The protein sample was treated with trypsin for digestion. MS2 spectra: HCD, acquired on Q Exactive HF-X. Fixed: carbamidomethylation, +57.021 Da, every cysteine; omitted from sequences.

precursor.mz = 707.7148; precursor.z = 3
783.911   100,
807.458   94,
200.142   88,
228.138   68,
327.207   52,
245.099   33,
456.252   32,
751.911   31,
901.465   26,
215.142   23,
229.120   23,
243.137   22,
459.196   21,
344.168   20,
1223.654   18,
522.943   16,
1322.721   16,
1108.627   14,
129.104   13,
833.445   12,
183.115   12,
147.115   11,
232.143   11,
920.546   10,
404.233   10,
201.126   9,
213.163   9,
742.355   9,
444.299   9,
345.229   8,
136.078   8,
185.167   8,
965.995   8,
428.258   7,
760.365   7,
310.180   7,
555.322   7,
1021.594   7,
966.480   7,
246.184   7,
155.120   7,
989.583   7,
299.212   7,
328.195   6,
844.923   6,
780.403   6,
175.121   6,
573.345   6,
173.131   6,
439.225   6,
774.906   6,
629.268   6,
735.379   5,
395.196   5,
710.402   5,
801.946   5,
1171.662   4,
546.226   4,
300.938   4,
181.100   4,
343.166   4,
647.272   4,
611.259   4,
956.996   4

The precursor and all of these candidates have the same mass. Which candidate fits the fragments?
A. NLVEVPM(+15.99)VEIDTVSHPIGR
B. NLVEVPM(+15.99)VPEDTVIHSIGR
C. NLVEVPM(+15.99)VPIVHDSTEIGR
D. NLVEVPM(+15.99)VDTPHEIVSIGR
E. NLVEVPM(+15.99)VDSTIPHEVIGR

E
Number of matched b and y ions: 12 for A, 12 for B, 13 for C, 13 for D and 20 for E.

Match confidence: very strong, 99%
Matched peaks: y14++ 783.911, y7+ 807.458, a2+ 200.142, b2+ 228.138, b3+ 327.207, int(PM(+15.99)) 245.099, b4+ 456.252, y14-CH4SO++ 751.911, int(TI) 215.142, int(VE) 229.120, int(PM(+15.99)VD) 459.196, int(VPM(+15.99)) 344.168, y11+ 1223.654, y12+ 1322.721, y10+ 1108.627, y15++ 833.445, y2+ 232.143, y8+ 920.546, y7++ 404.233, int(VE-CO) 201.126, int(LV) 213.163, y4+ 444.299, y3+ 345.229, int(LV-CO) 185.167, a4+ 428.258, b3-NH3+ 310.180, b5+ 555.322, y9+ 1021.594, a3+ 299.212, y1+ 175.121, y5+ 573.345, b4-NH3+ 439.225, y14-H2O++ 774.906, y13++ 735.379, y6+ 710.402, int(PM(+15.99)VDS) 546.226